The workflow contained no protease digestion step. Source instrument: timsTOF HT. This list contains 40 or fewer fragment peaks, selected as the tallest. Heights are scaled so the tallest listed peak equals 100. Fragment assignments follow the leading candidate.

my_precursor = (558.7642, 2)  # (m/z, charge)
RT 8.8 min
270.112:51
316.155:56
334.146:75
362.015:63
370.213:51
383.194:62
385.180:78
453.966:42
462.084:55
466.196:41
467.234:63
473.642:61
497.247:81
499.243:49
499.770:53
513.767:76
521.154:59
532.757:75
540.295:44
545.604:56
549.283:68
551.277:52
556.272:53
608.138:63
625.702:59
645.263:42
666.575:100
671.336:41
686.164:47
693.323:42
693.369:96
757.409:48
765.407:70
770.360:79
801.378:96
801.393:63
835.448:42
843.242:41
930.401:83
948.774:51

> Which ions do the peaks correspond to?
y3 370.21
y4 499.24
y5 556.27
y8 801.38
y9 930.40
b3 316.16

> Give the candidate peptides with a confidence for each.
SVESASGETLH
Chance of being right: 98%